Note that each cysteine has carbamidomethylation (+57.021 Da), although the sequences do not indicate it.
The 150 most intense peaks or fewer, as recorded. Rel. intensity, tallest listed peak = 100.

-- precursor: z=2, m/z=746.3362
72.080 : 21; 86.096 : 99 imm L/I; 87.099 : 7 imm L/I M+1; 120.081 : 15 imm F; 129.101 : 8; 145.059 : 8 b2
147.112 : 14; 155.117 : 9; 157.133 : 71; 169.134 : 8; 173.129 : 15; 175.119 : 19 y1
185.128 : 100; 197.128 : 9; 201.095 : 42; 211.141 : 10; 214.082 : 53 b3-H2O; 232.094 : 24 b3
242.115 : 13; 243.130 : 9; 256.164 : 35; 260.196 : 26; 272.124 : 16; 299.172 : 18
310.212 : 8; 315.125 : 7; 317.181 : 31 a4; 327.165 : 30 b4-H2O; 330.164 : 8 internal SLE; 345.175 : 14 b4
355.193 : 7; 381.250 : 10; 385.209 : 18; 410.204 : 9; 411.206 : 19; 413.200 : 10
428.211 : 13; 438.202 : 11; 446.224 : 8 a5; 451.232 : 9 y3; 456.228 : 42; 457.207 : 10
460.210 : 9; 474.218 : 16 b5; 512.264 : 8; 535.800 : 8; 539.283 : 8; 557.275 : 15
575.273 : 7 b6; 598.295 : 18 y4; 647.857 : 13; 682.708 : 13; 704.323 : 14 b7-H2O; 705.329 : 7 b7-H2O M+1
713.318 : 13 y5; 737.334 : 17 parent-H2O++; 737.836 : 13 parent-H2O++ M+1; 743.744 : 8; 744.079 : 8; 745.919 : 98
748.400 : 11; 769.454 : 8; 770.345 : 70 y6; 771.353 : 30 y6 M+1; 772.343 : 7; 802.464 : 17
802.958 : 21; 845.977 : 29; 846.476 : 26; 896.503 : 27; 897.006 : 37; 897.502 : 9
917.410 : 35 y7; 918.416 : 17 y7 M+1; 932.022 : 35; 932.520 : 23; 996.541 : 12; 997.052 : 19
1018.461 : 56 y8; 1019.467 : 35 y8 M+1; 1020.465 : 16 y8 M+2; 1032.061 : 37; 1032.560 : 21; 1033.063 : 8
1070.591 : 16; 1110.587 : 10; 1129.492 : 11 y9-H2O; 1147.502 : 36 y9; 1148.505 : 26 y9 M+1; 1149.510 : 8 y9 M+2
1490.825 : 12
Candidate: GSSLETFGDFFER (confident)
Formula: C67H94N16O23
Error: -6.7 ppm
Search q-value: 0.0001
Taxon: Pseudomonas taiwanensis
Precursor neutral mass: 1490.658 Da

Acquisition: The material is from Pseudomonas taiwanensis. The sample: strain: VLB120; material: cells. The peptides result from digestion with trypsin. Analysis was carried out on 6550 iFunnel Q-TOF LC/MS.